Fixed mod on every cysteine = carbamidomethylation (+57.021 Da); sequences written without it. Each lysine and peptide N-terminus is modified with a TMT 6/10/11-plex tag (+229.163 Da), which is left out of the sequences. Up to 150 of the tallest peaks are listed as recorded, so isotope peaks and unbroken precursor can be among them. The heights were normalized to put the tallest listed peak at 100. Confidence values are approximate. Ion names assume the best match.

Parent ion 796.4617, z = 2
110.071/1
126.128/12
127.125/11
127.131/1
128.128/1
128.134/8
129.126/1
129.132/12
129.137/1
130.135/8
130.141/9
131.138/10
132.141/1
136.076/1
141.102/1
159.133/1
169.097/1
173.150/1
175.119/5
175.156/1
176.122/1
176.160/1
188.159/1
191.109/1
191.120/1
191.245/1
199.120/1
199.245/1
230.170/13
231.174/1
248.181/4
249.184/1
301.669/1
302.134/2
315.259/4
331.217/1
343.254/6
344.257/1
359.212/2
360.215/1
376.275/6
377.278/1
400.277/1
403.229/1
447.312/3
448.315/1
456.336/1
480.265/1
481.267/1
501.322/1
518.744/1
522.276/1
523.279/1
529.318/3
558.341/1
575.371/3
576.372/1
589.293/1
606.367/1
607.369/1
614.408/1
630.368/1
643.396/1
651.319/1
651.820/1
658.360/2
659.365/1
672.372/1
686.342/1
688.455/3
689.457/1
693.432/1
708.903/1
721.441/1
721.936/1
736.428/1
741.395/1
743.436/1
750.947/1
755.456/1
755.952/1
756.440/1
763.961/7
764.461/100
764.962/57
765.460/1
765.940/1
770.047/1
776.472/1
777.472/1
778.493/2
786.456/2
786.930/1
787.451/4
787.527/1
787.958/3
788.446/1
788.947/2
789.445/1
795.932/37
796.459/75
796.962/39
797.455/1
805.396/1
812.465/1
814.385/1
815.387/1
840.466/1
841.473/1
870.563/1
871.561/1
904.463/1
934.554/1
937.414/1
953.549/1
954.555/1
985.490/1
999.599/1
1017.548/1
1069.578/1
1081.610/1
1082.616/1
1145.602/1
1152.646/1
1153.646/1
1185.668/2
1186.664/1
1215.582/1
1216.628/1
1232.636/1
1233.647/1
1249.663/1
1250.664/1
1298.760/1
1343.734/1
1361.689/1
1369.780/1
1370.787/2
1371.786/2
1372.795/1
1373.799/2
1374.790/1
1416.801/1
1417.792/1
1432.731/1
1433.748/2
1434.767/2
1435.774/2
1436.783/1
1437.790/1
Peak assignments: y1 = 376.28 | y2 = 447.31 | y3 = 575.37 | y4 = 688.46 | y5 = 787.53 | y6 = 934.55 | y9 = 1249.66 | b1 = 343.25 | b2 = 400.28 | b3 = 529.32 | b4 = 658.36 | b5 = 805.40 | b6 = 904.46 | b7 = 1017.55 | b8 = 1145.60 | y3-NH3 = 558.34 | y6-CH4SO = 870.56 | y7-CH4SO = 999.60 | y9-CH4SO = 1185.67 | y9-NH3 = 1232.64 | b5-CH4SO = 741.40 | b6-CH4SO = 840.47 | b7-CH4SO = 953.55 | b8-CH4SO = 1081.61 | b9-CH4SO = 1152.65 | a1 = 315.26 | a3 = 501.32 | a4 = 630.37 | parent-CH4SO²⁺ = 764.46 | parent-H2O²⁺ = 787.45 | parent²⁺ = 796.46 | cleaved tag = 230.17 | tag reporter = 126.13 | tag reporter = 127.13 | tag reporter = 127.13 | tag reporter = 128.13 | tag reporter = 128.13 | tag reporter = 129.13 | tag reporter = 129.13 | tag reporter = 129.14 | tag reporter = 130.14 | tag reporter = 130.14 | tag reporter = 131.14 | tag reporter isotope = 132.14 | cleaved tag isotope = 231.17 | b1 isotope = 344.26 | y1 isotope = 377.28 | y2 isotope = 448.32 | y3 isotope = 576.37 | b4 isotope = 659.37 | y4 isotope = 689.46 | parent-CH4SO²⁺ isotope = 764.96 | parent-CH4SO²⁺ 2nd isotope = 765.46 | parent-H2O²⁺ isotope = 787.96 | parent²⁺ isotope = 796.96 | b6-CH4SO isotope = 841.47 | y6-CH4SO isotope = 871.56 | b7-CH4SO isotope = 954.56 | b8-CH4SO isotope = 1082.62 | b9-CH4SO isotope = 1153.65 | y9-CH4SO isotope = 1186.66 | y9-NH3 isotope = 1233.65 | y9 isotope = 1250.66
Peptide matches:
* IGEEM(ox)VIQAK (secure, 99%)
PTMs: oxidation on M5 | Error: +2.0 ppm | Protein match: Beta-phosphoglucomutase (DQK91_13155, A0A6P1ZF19) | Location: 493-502 | Observed mass: 1590.909 Da | Residues the ladder does not order: none

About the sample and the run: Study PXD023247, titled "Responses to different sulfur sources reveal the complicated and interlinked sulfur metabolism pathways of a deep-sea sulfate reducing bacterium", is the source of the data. In terms of species, the sample is from Oceanidesulfovibrio marinus. Conditions of this sample: run type: fraction series; strain: CS1; material: cells. The protease used was trypsin. The instrument was Q Exactive Plus, and the fragmentation method was HCD.